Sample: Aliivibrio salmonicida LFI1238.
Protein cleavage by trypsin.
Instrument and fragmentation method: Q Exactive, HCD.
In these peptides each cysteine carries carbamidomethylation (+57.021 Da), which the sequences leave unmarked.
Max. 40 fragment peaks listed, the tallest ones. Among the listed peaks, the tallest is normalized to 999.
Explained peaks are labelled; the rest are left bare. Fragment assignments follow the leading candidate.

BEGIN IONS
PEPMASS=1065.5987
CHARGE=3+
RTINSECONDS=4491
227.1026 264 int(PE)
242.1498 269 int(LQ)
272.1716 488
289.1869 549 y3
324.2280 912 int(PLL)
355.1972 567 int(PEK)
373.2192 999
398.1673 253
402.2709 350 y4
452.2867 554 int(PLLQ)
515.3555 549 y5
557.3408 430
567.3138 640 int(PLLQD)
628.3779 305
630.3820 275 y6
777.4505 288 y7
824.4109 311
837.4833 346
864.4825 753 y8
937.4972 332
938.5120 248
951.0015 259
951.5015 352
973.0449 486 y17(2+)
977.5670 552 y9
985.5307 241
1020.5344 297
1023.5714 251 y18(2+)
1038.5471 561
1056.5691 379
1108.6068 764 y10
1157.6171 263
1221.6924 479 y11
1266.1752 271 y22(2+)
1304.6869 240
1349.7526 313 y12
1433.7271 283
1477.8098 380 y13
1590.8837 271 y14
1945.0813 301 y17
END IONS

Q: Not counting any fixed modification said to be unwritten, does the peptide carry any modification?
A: Nope.

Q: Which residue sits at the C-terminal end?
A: Lysine, symbol K.

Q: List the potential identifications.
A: LVPLLQDQELTPEKIQQLMLSFDLLAAK 99%

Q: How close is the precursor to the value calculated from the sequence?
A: From the calculated m/z, 1065.5964, an error of +2.2 ppm follows.

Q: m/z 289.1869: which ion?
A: The signal at m/z 289.1869 corresponds to y3, namely the last 3 residues (AAK), charge 1+.

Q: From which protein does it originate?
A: Lipoprotein (VSAL_I2040, B6EHR3), residues 291 to 318.

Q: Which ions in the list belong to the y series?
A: y3, y4, y5, y6, y7, y8, y9, y10, y11, y12, y13, y14, y17, y18 and y22.